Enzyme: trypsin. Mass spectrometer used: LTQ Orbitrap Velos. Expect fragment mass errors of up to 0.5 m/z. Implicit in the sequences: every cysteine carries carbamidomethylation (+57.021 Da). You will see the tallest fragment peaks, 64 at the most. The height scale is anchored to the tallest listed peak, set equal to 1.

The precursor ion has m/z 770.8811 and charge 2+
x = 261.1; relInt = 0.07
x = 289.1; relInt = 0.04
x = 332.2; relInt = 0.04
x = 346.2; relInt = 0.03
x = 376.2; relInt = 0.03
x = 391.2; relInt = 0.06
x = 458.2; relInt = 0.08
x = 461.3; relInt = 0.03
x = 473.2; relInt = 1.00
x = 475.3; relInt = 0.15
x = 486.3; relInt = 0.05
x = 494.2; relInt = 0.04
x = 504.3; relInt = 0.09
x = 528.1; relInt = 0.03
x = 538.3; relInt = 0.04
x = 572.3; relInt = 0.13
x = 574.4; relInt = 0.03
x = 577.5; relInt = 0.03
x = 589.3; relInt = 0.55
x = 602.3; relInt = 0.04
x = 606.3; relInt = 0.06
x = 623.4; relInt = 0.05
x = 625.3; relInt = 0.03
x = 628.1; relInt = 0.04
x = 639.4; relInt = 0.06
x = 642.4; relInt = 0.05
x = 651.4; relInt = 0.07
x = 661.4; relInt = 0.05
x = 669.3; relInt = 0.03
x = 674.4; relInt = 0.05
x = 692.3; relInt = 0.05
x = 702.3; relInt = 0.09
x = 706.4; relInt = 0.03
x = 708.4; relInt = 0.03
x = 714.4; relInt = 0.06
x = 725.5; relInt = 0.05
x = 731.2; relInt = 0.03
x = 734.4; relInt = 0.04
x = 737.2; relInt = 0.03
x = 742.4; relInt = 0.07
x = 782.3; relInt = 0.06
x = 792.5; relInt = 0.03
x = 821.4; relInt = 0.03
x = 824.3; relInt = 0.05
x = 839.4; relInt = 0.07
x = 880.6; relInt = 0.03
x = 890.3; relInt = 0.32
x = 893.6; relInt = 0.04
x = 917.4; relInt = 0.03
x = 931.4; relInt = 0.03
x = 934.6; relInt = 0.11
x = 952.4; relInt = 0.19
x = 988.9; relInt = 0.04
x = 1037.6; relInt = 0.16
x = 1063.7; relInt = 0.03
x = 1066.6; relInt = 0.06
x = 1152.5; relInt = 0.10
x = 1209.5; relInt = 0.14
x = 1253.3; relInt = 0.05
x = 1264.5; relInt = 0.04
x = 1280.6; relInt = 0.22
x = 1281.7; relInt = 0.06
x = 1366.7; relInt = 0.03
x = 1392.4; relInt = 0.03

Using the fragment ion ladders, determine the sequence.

A precursor at m/z 770.8811 with charge 2+ means a neutral mass of 1539.748 Da.

For the y series, read from the C-terminus and start from water plus a proton (19.018):
y2 289.1: +270.1 = possibly N + R
y3 475.3: +186.2 = W
y4 589.3: +114.0 = N
y5 702.3: +113.0 = L/I
y7 890.3: +188.0 = possibly G + M, or S + T
y8 1037.6: +147.3 = F
y9 1152.5: +114.9 = D
y10 1209.5: +57.0 = G
y11 1280.6: +71.1 = A
From: last y ion; to: whole peptide (MH+); difference: 260.2 = possibly E + M, or F + L/I, or L/I + M(+15.99), or P + Y

b ladder from the N-terminus, baseline proton = 1.007:
b2 261.1: +260.1 = possibly E + M, or F + L/I, or L/I + M(+15.99), or P + Y
b3 332.2: +71.1 = A
b5 504.3: +172.1 = possibly A + T, or D + G
b6 651.4: +147.1 = F
b7 782.3: +130.9 = M
b8 839.4: +57.1 = G
b9 952.4: +113.0 = L/I
b10 1066.6: +114.2 = N
b12 1366.7: +300.1 = possibly H + Y, or N + W
From the final b ion to the whole peptide (MH+ minus water): 156.0 = R

Given the precursor mass, the b ion at 1366.7 and the y ion at 289.1 break bonds that are 114.0 apart: N

The steps fix [gap 260.1]AGDFMGLNWNR, where a mass stands for residues that they leave open. L stands for leucine or isoleucine, which have the same mass.

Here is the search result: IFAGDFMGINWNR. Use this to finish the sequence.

260.1 = IF (calculated 260.152)
Peptide mass: 1539.729 Da (calculated).

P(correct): 99%
Fragment matches: 589.3 (y4), 890.3 (y7), 1280.6 (y11), 952.4 (b9), 1037.6 (y8), 475.3 (y3), 1209.5 (y10), 572.3 (y4-NH3), 934.6 (b9-H2O), 1152.5 (y9), 504.3 (b5), 702.3 (y5), 458.2 (y3-NH3), 742.4 (y6-NH3), 261.1 (b2), 651.4 (b6), 839.4 (b8), 714.4 (y12(2+)), 782.3 (b7), 1066.6 (b10), 1281.7 (y11 13C), 486.3 (b5-H2O), 623.4 (a6), 332.2 (b3), 289.1 (y2), 821.4 (b8-H2O), 1366.7 (b12)